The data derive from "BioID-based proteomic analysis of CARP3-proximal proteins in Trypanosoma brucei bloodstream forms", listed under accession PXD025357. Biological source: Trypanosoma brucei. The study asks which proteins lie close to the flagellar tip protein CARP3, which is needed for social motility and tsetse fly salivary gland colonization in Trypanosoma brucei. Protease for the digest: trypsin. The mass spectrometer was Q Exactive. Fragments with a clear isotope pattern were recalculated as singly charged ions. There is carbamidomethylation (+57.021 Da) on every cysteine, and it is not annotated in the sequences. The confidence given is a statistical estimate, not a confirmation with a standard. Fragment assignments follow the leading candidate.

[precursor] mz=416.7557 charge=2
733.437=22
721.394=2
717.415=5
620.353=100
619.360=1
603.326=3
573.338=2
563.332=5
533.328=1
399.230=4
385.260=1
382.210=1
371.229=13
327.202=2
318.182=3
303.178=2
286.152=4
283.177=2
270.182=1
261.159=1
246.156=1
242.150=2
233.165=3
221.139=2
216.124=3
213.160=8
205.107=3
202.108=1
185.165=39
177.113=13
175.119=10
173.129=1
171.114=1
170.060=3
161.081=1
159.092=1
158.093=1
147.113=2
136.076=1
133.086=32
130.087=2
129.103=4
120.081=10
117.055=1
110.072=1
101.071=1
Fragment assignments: 101.071: imm Q, 120.081: imm F, 158.093: y(1)-NH3+, 171.114: internal-LG, 175.119: y(1)+, 185.165: a(2)+, 213.160: b(2)+, 233.165: internal-FL-CO, 242.150: internal-LQ, 261.159: internal-FL, 270.182: b(3)+, 286.152: y(2)-NH3+, 303.178: y(2)+, 318.182: internal-LGF, 563.332: y(4)+, 603.326: y(5)-NH3+, 620.353: y(5)+, 733.437: y(6)+
Peptide call: VLGFLQR, 99%
Formula: C39H65N11O9
Intensity explained: 67%
Cleavages seen: 5 of 6
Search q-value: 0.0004
Measured neutral mass: 831.497 Da